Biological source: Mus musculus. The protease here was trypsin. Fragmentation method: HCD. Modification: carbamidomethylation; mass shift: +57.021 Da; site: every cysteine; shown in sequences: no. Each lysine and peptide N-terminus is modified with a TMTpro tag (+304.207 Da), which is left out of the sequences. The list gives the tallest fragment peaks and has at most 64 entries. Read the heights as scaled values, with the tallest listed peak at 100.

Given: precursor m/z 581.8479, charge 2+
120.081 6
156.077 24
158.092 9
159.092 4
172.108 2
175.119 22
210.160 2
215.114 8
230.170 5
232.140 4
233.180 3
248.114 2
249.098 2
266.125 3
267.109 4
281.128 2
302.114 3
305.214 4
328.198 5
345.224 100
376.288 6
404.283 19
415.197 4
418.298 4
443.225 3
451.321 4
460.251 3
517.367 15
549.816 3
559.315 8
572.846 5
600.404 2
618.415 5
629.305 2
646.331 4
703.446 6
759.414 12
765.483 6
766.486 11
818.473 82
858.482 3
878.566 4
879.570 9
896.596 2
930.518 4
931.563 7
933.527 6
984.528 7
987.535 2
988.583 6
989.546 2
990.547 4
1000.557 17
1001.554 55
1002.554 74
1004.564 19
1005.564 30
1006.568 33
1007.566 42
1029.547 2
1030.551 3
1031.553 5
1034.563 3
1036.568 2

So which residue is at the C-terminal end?
Arginine, R.

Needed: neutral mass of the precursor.
Result 1161.681 Da; calc: (m/z − 1.00728) × 2.

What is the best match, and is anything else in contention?
VLWDLGR
Assignment confidence: 0.99

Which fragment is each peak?
y3 (345.224); b4 (818.473); y1 (175.119); b1 (404.283); b2 (517.367); y6 (759.414); y1-NH3 (158.092); y2-NH3 (215.114); b5 (931.563); b6 (988.583); b3 (703.446); a1 (376.288); y3-NH3 (328.198); p-H2O^2+ (572.846); y5 (646.331); cleaved tag (305.214); y2 (232.140); imm W (159.092); int LWD (415.197); y4 (460.251); y4-NH3 (443.225); int WD (302.114); y5-NH3 (629.305)

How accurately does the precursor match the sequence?
The mass error is -1.6 ppm, as the calculated m/z is 581.8488.

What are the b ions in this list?
b1, b2, b3, b4, b5 and b6.

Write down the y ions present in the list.
y1, y2, y3, y4, y5 and y6.